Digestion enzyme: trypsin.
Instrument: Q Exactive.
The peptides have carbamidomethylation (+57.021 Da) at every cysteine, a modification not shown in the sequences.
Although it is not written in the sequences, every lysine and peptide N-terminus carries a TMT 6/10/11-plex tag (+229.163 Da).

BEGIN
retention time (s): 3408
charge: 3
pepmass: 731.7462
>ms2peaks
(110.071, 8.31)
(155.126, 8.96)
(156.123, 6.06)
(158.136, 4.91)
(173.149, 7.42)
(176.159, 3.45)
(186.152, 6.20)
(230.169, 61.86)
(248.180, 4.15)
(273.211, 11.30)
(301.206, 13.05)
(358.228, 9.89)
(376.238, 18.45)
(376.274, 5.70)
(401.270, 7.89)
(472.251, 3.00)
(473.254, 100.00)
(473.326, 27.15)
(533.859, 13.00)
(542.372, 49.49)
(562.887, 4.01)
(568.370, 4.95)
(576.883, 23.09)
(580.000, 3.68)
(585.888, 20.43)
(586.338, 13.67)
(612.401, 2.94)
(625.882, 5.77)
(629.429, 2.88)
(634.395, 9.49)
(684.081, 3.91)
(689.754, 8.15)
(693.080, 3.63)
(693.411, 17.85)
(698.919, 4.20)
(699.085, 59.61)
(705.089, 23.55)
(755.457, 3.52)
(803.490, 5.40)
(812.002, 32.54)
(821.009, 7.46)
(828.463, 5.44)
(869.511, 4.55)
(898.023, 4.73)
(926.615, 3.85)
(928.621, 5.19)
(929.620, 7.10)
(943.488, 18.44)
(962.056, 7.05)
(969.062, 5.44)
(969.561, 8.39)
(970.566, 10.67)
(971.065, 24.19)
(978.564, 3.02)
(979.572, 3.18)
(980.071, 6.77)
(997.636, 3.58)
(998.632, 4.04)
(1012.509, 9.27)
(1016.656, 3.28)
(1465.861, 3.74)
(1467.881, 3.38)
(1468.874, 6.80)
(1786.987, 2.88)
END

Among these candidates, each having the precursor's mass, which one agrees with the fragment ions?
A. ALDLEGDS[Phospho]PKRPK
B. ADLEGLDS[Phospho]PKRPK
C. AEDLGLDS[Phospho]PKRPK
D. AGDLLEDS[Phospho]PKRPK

Answer: D, AGDLLEDS[Phospho]PKRPK.

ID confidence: 99%
Assigned peaks: 376.274 is y_1 +K, 473.326 is y_2 +P, 629.429 is y_3 +R, 542.372 is y_5^2 +PK, 301.206 is b_1 +A, 358.228 is b_2 +G, 473.254 is b_3 +D, 586.338 is b_4 +L, 828.463 is b_6 +LE, 943.488 is b_7 +D, 612.401 is y_3-NH3, 533.859 is y_5-NH3^2, 576.883 is y_6-H3PO4^2, 634.395 is y_7-H3PO4^2, 698.919 is y_8-H3PO4^2, 755.457 is y_9-H3PO4^2, 812.002 is y_10-H3PO4^2, 869.511 is y_11-H3PO4^2, 898.023 is y_12-H3PO4^2, 1012.509 is b_8-H3PO4, 273.211 is a_1, 699.085 is parent-H3PO4^3, 230.169 is tag ion